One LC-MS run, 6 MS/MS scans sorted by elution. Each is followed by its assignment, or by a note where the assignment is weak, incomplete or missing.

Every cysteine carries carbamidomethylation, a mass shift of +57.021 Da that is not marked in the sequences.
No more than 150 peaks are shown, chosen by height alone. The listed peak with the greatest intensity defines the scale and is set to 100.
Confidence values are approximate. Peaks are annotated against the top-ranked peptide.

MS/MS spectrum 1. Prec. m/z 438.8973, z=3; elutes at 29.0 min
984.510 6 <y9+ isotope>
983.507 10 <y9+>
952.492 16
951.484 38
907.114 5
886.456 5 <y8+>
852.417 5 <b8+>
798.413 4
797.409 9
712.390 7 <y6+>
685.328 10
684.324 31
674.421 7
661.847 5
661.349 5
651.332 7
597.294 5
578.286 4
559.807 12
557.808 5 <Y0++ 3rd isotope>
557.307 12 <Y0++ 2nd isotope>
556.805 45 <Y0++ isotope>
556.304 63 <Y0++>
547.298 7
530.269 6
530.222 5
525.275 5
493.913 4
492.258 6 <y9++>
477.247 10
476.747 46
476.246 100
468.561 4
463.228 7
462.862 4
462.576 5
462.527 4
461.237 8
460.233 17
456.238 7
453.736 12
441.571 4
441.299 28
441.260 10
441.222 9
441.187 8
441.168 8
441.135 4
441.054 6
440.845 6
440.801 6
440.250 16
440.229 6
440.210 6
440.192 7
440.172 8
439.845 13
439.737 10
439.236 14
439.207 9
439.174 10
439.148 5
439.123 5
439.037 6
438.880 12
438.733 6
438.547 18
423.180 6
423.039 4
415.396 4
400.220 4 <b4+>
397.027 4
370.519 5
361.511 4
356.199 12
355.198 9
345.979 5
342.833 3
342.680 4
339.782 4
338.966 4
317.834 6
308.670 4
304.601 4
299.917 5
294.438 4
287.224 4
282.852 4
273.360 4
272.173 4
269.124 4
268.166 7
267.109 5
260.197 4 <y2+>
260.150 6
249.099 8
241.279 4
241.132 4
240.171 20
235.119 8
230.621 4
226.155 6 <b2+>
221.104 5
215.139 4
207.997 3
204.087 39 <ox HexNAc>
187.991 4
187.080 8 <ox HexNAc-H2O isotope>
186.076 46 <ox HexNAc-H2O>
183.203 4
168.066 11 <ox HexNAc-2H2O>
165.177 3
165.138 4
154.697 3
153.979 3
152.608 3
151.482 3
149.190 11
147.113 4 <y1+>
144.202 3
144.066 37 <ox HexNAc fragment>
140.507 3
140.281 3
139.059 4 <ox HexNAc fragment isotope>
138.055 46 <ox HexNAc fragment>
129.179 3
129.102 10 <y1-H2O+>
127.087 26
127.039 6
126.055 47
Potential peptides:
1) KPSSPPEELK with O-linked sugar of composition HexNAc1 (+203.079 Da) (unlocalised) (90%)
Neutral mass: 1313.670 Da

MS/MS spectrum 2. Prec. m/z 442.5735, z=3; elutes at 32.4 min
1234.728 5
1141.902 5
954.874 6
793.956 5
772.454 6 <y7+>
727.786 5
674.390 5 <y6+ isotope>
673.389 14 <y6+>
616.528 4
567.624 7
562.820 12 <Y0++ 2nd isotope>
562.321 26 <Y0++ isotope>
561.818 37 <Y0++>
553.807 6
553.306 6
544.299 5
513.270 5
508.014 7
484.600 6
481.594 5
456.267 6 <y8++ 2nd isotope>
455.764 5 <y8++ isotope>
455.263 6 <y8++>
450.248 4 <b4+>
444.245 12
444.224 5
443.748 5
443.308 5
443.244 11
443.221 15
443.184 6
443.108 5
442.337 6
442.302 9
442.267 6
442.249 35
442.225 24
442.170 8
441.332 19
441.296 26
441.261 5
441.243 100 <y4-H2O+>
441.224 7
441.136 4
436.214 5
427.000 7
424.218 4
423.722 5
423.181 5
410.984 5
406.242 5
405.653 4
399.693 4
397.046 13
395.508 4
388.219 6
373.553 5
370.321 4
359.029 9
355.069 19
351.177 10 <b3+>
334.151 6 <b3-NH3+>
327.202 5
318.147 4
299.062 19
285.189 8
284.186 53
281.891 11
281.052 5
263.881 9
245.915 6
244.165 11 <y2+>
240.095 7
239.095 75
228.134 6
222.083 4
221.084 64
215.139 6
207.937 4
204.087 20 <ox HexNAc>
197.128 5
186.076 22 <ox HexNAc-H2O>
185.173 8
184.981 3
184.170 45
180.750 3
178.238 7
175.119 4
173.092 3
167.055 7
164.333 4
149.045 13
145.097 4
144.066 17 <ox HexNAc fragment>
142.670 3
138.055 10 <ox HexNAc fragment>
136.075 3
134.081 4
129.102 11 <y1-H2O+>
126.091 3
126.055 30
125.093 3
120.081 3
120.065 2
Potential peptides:
1) VNHVTLSQPK with O-linked sugar of composition HexNAc1 (+203.079 Da) (unlocalised) (90%)
Neutral mass: 1324.699 Da

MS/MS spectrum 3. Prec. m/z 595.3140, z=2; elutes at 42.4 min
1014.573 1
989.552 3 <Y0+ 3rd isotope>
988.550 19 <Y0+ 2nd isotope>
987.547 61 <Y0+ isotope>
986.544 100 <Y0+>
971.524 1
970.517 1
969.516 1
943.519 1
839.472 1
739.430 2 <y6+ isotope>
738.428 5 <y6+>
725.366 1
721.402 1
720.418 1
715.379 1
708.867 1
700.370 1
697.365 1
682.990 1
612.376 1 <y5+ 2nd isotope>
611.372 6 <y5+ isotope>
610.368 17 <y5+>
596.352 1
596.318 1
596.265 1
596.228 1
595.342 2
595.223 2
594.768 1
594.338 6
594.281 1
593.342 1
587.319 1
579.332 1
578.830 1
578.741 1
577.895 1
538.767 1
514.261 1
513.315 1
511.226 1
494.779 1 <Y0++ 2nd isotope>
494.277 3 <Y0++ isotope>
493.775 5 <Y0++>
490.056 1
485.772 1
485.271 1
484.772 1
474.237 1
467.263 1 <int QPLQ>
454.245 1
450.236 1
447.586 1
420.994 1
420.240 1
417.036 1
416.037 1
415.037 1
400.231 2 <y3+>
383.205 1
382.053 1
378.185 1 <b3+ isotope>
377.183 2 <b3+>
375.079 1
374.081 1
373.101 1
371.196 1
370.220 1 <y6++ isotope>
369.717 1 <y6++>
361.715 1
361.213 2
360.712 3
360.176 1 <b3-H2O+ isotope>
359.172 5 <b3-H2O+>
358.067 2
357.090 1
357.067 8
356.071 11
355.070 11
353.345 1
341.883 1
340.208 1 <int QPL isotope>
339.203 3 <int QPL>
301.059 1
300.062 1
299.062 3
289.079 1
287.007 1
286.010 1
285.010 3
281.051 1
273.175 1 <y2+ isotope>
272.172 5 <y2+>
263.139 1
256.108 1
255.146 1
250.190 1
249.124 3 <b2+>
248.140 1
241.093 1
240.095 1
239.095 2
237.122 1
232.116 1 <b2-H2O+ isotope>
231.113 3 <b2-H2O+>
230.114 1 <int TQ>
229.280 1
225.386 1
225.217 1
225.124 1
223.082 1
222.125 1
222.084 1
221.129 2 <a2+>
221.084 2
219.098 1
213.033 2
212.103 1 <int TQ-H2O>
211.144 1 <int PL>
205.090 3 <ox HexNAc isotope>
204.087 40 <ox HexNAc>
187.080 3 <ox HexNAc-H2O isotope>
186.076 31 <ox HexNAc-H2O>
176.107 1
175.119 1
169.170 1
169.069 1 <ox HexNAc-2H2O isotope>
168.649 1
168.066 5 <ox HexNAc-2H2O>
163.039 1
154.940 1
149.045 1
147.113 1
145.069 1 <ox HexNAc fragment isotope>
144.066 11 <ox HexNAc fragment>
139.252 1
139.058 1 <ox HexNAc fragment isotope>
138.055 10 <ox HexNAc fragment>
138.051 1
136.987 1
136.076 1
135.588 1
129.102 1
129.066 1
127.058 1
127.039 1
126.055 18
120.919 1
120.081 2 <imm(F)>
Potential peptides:
1) FT(O-HexNAc1)QPLQPR (90%)
Mass error: -0.4 ppm; Matched intensity: 75%; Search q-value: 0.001; From protein: Discoidin, CUB and LCCL domain-containing protein 2 (DCBLD2, Q96PD2); Residues: 489-496; Protein's organism: Homo sapiens; Neutral mass: 1188.613 Da

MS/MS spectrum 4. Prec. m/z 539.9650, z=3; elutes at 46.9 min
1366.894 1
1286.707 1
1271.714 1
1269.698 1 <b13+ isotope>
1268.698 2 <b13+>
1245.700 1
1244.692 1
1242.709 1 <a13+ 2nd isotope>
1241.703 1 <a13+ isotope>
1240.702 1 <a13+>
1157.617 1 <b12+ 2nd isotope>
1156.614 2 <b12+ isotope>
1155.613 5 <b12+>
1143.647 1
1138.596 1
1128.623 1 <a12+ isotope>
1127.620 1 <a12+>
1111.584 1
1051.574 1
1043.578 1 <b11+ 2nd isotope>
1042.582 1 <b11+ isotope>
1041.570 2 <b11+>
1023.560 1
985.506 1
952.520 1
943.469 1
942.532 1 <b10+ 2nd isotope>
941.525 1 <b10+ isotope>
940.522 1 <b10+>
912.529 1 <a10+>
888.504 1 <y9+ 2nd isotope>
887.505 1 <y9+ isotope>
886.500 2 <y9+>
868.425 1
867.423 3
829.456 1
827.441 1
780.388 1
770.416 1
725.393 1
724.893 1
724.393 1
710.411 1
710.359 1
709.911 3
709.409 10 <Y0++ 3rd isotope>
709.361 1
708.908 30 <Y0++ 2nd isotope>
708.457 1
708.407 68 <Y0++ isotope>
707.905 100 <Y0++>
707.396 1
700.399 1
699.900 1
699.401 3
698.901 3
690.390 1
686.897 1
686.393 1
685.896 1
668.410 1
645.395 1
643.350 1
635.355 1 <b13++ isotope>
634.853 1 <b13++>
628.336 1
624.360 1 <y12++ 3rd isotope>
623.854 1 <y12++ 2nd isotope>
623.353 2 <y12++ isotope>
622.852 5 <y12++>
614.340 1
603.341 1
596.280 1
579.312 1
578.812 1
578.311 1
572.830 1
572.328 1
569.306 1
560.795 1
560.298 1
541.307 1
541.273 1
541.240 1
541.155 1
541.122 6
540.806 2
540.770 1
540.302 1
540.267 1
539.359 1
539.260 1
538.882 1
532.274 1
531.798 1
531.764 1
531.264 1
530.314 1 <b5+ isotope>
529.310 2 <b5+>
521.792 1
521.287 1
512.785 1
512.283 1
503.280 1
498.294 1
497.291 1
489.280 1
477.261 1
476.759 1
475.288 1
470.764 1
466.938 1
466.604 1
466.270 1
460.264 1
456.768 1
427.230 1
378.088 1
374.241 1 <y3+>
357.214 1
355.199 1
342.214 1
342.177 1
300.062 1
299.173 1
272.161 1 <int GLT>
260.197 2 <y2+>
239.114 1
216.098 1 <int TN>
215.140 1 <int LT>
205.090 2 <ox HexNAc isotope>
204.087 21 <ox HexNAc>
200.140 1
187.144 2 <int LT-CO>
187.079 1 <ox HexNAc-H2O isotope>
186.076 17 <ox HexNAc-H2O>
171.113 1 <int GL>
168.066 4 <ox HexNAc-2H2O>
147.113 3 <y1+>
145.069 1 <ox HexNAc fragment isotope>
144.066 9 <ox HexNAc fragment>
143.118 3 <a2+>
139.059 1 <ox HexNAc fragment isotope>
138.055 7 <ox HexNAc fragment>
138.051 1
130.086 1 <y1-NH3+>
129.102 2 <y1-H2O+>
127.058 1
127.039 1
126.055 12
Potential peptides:
1) GLTTRPGSGLTNIK + O-linked sugar of composition HexNAc1 (+203.079 Da) (site open) (90%)
Neutral mass: 1616.873 Da

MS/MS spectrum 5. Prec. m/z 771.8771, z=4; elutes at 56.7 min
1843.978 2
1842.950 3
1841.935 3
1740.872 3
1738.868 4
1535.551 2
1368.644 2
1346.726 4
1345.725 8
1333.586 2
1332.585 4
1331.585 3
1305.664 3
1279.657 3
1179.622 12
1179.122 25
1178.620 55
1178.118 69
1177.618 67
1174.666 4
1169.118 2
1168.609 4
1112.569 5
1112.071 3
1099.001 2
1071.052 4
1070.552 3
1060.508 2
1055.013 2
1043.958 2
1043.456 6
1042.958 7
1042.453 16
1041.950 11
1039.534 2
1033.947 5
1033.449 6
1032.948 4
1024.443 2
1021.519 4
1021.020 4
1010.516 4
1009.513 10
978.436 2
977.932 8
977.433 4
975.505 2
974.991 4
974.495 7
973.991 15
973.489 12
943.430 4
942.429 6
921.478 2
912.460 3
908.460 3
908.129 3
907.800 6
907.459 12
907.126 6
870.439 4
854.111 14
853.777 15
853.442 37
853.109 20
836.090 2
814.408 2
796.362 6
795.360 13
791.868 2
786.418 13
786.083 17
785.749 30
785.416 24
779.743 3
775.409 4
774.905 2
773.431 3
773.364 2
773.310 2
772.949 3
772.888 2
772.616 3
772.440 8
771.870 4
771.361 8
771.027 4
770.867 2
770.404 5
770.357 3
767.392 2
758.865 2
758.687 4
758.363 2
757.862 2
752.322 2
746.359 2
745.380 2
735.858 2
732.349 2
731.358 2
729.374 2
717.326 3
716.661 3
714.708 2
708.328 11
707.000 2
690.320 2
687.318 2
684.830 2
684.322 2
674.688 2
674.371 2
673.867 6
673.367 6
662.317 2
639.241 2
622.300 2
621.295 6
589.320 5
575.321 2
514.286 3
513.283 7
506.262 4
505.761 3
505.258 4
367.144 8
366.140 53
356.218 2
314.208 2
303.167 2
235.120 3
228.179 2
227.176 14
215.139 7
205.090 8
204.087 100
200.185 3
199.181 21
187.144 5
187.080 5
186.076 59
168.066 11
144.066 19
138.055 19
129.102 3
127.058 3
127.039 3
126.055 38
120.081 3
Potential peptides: no reliable match
Neutral mass: 3083.479 Da

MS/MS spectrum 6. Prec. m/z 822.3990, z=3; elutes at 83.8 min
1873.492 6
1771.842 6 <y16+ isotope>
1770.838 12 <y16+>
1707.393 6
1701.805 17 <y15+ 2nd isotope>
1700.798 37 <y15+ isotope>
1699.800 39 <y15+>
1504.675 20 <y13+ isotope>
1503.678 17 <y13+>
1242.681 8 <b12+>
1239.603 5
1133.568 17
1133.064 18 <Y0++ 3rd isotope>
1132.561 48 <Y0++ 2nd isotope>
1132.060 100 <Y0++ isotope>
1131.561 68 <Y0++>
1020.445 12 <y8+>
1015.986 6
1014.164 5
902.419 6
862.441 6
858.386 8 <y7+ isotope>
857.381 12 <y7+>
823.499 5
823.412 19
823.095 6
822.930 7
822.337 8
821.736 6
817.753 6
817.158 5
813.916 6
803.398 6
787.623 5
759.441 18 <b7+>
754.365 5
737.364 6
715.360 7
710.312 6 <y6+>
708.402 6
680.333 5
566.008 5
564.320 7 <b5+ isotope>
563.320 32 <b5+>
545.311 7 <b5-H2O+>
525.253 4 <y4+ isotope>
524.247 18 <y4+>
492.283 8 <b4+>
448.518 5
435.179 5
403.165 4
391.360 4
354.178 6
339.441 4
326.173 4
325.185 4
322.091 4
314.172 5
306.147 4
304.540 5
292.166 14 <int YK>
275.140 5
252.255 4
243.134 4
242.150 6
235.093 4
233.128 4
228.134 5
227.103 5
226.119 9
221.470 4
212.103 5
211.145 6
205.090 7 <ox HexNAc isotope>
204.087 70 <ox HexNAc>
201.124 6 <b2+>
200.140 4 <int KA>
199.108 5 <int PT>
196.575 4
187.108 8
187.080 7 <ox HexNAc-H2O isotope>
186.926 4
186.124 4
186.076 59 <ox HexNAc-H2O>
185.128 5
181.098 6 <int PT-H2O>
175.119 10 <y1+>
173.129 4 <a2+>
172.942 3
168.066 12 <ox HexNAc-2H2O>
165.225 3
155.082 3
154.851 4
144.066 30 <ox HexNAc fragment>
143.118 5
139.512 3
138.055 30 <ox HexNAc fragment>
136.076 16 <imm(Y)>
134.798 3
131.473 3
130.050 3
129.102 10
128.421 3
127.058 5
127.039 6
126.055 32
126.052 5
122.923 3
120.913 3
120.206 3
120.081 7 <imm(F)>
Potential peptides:
1) VTYKAPVPTGEVYFADSFDR with O-linked sugar of composition HexNAc1 (+203.079 Da); the site is not settled (90%)
Neutral mass: 2464.175 Da

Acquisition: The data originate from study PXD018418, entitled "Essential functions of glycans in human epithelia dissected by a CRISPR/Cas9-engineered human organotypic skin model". The sample originates from Homo sapiens. Human N/TERT-1 keratinocytes, used to build CRISPR/Cas9-engineered organotypic skin tissues, were profiled for O-GalNAc glycoproteome. Digests were desialylated, enriched by Jacalin lectin weak affinity chromatography and fractionated at high pH before ETD/HCD analysis. Recorded for this sample: run type: fraction series; strain: N/TERT-1 keratinocytes; material: cells; medium: Keratinocyte Serum-free Medium; extract: Jacalin LWAC O-GalNAc glycopeptide enrichment after neuraminidase; fraction: high pH fraction 3. The sample was digested using trypsin. The mass spectrometer used for acquisition was Orbitrap Fusion Lumos.